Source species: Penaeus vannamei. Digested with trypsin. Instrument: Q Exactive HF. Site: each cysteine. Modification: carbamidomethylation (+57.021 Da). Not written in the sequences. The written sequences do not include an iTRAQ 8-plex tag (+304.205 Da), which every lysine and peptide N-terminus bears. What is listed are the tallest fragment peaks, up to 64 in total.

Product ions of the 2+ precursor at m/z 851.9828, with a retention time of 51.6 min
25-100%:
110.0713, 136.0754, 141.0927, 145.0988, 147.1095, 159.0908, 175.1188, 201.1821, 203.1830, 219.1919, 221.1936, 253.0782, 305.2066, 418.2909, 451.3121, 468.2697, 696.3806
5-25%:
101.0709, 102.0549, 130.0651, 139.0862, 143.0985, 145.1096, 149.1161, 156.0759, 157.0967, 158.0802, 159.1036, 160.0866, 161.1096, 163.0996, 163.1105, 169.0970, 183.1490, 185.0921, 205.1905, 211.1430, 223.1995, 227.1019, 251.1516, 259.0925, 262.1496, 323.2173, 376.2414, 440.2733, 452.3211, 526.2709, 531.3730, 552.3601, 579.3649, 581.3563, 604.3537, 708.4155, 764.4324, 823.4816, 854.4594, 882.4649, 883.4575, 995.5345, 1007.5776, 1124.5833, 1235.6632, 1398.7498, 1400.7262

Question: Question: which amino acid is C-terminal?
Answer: Residue: lysine (K).

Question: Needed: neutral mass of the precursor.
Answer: 1701.951 Da, where the mass equals 2 times (m/z − 1.00728).

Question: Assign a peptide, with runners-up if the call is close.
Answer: YLDWIEQK, near certain, 99%

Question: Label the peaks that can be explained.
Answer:
y(1) 451.3121
y(2) 579.3649
y(3) 708.4155
y(5) 1007.5776
y(7) 1235.6632
b(1) 468.2697
b(2) 581.3563
b(3) 696.3806
b(4) 882.4649
b(5) 995.5345
b(6) 1124.5833
a(1) 440.2733
a(4) 854.4594
Q immonium 101.0709
E immonium 102.0549
Y immonium 136.0754
W immonium 159.0908

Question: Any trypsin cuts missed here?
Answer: The peptide contains none.